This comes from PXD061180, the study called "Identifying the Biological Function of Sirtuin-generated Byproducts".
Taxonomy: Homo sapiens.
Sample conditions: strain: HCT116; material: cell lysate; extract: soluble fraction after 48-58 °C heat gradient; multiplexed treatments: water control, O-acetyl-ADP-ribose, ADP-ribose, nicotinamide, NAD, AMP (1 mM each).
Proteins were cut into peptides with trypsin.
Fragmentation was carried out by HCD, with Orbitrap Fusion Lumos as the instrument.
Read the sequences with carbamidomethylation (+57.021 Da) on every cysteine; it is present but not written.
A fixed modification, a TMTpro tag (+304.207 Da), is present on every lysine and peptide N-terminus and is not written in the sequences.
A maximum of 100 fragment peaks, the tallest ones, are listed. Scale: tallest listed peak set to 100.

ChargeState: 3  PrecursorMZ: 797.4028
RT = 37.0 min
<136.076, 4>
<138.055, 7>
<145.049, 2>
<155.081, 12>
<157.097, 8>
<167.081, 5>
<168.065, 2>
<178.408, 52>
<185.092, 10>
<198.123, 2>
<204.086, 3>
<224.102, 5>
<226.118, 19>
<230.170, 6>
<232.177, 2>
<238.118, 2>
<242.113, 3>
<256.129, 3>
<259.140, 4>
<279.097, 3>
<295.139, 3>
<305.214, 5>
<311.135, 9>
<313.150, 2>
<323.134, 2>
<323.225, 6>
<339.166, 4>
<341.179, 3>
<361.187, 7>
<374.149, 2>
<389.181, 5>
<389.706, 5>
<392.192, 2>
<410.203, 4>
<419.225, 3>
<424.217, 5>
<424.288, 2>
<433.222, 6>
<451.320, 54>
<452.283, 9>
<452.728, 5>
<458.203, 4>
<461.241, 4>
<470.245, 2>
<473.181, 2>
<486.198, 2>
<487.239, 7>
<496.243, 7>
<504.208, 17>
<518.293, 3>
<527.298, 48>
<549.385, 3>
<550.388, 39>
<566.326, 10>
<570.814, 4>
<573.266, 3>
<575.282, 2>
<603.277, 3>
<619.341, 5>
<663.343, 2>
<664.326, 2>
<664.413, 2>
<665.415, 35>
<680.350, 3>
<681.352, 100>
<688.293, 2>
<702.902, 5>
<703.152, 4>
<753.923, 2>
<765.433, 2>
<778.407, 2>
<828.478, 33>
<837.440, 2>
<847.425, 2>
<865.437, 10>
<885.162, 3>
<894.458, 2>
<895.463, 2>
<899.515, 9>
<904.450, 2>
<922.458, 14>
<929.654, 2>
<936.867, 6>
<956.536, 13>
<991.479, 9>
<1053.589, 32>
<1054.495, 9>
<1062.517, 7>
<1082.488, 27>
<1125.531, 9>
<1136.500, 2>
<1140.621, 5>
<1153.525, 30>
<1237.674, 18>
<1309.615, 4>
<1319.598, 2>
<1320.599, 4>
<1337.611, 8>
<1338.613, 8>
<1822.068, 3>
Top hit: FNDPSGCAPSPGAYDVK [very high, 99%]
Mods: only the fixed ones
Precursor error: -0.2 ppm
Bonds covered: 16 of 16
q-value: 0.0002
Taxon: Homo sapiens
Measured neutral mass: 2389.187 Da
Labelled peaks: 136.076 is imm Y, 155.081 is internal-PG, 157.097 is internal-PS-CO, 167.081 is internal-PS-H2O, 185.092 is internal-PS, 224.102 is internal-PSG-H2O, 226.118 is internal-PGA, 238.118 is internal-APS-H2O, 242.113 is internal-PSG, 256.129 is internal-APS, 279.097 is internal-YD, 305.214 is whole tag, 313.150 is internal-SPGA, 339.166 is internal-PSPG, 389.181 is internal-PGAY, 410.203 is internal-PSPGA, 424.288 is a_1, 451.320 is y_1, 452.283 is b_1, 473.181 is internal-PSGCA, 504.208 is internal-PGAYD, 518.293 is y_7-H2O++, 527.298 is y_7++, 550.388 is y_2, 566.326 is b_2, 570.814 is y_8++, 573.266 is internal-PSPGAY, 603.277 is internal-PGAYDV, 619.341 is y_9++, 663.343 is b_3-H2O, 664.326 is b_3-NH3, 665.415 is y_3, 681.352 is b_3, 778.407 is b_4, 828.478 is y_4, 837.440 is a_5, 847.425 is b_5-H2O, 865.437 is b_5, 894.458 is a_6, 895.463 is a_6 isotope, 899.515 is y_5, 904.450 is b_6-H2O, 922.458 is b_6, 956.536 is y_6, 1053.589 is y_7, 1054.495 is a_7, 1082.488 is b_7, 1125.531 is a_8, 1136.500 is b_8-NH3, 1140.621 is y_8, 1153.525 is b_8, 1237.674 is y_9, 1309.615 is a_10, 1319.598 is b_10-H2O, 1337.611 is b_10, 1338.613 is b_10 isotope